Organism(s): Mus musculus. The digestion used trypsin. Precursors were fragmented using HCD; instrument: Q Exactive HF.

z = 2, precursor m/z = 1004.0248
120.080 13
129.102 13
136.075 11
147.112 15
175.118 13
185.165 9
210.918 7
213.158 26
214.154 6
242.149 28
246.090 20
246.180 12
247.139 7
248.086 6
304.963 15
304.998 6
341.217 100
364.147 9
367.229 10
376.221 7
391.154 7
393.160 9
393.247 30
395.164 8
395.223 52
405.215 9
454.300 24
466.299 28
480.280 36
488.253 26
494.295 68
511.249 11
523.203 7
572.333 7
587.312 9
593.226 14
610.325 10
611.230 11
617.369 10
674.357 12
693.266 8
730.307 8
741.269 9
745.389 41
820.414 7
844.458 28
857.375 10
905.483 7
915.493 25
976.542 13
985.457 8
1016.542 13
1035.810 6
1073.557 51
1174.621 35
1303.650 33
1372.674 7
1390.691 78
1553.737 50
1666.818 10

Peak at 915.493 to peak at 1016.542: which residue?
With a residue mass of 101.048, threonine (T) matches the gap of 101.049.

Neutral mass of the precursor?
The calculation (m/z − 1.00728) × 2 returns 2006.035 Da.

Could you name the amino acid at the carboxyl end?
That is arginine (R).

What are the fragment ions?
175.118: y1, 488.253: y5, 587.312: y6, 674.357: y7, 745.389: y8, 844.458: y9, 915.493: y10, 1016.542: y11, 1073.557: y12, 1174.621: y13, 1303.650: y14, 1390.691: y15, 1553.737: y16, 1666.818: y17, 213.158: b2, 341.217: b3, 454.300: b4, 617.369: b5, 1372.674: y15-H2O, 185.165: a2, 214.154: int LQ-CO, 242.149: int LQ, 136.075: Imm-Y

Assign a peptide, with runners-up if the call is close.
VLQLYSETGTAVASVGAGQR - 0.99

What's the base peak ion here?
What appears at m/z 341.217 is b3, namely the first 3 residues (VLQ), charge 1+.

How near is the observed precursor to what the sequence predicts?
A theoretical m/z of 1004.0289 puts the error at -4.1 ppm.

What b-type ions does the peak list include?
b2, b3, b4 and b5.